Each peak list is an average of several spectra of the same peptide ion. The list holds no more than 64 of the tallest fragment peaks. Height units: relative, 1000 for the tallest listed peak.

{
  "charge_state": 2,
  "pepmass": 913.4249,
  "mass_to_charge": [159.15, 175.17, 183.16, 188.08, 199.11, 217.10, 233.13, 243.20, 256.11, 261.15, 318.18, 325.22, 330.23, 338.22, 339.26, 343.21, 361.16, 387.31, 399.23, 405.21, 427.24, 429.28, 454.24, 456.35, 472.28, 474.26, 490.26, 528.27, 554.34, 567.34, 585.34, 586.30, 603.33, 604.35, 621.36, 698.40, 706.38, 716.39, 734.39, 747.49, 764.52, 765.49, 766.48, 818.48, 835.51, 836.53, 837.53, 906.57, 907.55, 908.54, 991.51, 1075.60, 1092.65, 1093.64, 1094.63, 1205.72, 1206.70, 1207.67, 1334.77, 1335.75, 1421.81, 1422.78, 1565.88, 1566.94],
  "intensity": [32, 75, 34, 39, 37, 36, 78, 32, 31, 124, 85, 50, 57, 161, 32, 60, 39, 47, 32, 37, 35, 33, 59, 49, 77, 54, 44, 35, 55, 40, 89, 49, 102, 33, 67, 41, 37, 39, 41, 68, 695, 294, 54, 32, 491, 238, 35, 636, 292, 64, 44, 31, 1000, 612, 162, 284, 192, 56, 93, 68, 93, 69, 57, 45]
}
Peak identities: 159.15 is imm(W), 175.17 is y1, 233.13 is a2, 243.20 is b2-H2O, 261.15 is b2, 318.18 is b3, 338.22 is y2, 387.31 is b4-H2O, 405.21 is b4, 474.26 is b5-H2O, 554.34 is y4, 603.33 is b6-H2O, 604.35 is b6-H2O M+1, 621.36 is b6, 706.38 is a7, 716.39 is b7-H2O, 734.39 is b7, 747.49 is y6-NH3, 764.52 is y6, 765.49 is y6 M+1, 818.48 is y7-NH3, 835.51 is y7, 836.53 is y7 M+1, 906.57 is y8, 907.55 is y8 M+1, 991.51 is b9, 1075.60 is y9-NH3, 1092.65 is y9, 1093.64 is y9 M+1, 1205.72 is y10, 1206.70 is y10 M+1, 1334.77 is y11, 1335.75 is y11 M+1, 1421.81 is y12, 1422.78 is y12 M+1, 1565.88 is y14, 1566.94 is y14 M+1
Candidates, best first:
  MEGSSEIWAAPLSEYR | 99%
Modified residues: none
Formula: C80H120N20O27S
Explained intensity: 82%
Bond coverage: 12 of 15
Order taken from the database: M1-E2, P11-L12, S13-E14

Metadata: Sample from Zea mays. Fragment ions were generated by HCD. Fragments were measured at unit resolution, so match them within 0.5 m/z.